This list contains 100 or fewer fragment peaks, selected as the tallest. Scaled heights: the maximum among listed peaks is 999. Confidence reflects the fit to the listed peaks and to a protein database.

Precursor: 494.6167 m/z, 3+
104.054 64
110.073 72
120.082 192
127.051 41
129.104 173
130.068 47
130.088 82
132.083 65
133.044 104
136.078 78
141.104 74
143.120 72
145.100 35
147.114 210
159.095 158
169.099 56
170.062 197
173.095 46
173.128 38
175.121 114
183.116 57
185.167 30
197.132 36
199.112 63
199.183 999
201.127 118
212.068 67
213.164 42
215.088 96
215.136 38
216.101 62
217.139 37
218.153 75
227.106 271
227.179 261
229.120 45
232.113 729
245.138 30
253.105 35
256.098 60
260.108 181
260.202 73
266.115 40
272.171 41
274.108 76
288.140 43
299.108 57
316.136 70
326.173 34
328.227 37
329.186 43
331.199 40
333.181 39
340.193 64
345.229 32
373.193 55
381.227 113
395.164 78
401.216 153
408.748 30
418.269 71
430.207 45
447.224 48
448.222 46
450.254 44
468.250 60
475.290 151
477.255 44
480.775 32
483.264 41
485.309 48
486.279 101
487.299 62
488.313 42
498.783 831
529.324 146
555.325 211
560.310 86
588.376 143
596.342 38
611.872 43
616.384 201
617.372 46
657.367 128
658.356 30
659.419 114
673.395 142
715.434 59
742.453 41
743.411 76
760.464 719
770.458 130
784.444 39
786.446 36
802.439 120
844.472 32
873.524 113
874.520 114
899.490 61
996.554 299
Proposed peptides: {"C(cam)VILPEIQKPER": "99%"}
Modified residues: carbamidomethylation on C1 | Molecular formula: C65H112N18O19S | Mass error: +14.2 ppm | Share of listed intensity explained: 30% | Cleavages seen: 8 of 11 | From protein: Protein transport protein Sec61 subunit alpha isoform 1 (SEC61A1, P61619) | Residues: 13-24 | Termini: one end was not made by the enzyme
What each peak is: 133.04 (a1); 175.12 (y1); 232.11 (a2); 260.11 (b2); 329.19 (y5++); 373.19 (b3); 401.22 (y3); 450.25 (y7++); 468.25 (int. PEIQ); 486.28 (b4); 498.78 (y8++); 555.33 (y9++); 596.34 (int. PEIQK); 611.87 (y10++); 657.37 (y5); 770.46 (y6); 899.49 (y7); 996.55 (y8)

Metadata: The sample analysed here came from Homo sapiens. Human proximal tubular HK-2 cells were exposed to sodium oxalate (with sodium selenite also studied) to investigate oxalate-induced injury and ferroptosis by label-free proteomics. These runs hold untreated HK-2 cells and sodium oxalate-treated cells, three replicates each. The sample: strain: HK-2; material: cells; treatment: sodium oxalate. Digestion: trypsin. The peptide ions were fragmented by HCD; the mass spectrometer was Q Exactive.